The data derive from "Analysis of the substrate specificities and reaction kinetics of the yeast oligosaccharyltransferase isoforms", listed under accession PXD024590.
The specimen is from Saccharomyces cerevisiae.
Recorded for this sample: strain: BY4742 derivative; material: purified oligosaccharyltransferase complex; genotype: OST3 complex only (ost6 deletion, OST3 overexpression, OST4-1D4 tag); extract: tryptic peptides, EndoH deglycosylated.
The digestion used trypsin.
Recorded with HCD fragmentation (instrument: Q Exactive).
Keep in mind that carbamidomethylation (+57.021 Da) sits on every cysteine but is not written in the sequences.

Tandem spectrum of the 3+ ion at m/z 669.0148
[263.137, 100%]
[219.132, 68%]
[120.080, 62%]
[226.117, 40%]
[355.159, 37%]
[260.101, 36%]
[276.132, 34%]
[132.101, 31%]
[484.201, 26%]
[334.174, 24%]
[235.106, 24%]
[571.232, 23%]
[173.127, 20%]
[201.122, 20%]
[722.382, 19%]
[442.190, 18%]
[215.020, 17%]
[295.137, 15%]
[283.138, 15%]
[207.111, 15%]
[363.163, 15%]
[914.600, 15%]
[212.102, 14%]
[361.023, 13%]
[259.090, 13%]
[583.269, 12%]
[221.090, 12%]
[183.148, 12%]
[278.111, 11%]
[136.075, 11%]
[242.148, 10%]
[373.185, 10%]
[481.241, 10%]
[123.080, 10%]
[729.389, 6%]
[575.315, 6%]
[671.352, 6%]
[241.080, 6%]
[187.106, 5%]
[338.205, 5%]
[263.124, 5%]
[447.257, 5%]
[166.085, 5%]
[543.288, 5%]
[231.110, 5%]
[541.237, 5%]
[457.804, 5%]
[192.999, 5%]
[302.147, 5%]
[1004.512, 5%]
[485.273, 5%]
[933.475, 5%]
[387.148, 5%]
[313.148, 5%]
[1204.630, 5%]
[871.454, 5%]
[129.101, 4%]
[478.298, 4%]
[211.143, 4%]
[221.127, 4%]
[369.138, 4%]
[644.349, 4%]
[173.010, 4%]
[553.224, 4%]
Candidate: YGIIQFPNAISPQEEVSL
Posterior probability: 99%
Error: +1.1 ppm | Matched intensity: 44% | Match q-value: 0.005 | Protein's organism: Saccharomyces cerevisiae | Peptide ends: one end was not made by the enzyme | Order taken from the database: Y1-G2, P7-N8, I10-S11, P12-V16
Fragment matches: imm F (120.08), y1 (132.10), imm Y (136.08), y2-H2O (201.12), y2 (219.13), b2 (221.09), internal PNA (283.14), internal SPQ-H2O (295.14), internal SPQ (313.15), b3 (334.17), internal PQE (355.16), internal QEE-H2O (369.14), internal QFP (373.19), internal QEE (387.15), internal SPQE (442.19), b4 (447.26), internal PQEE (484.20), b5 (575.32), internal PQEEV (583.27), b6 (722.38), b8 (933.48), b9 (1004.51), b11 (1204.63)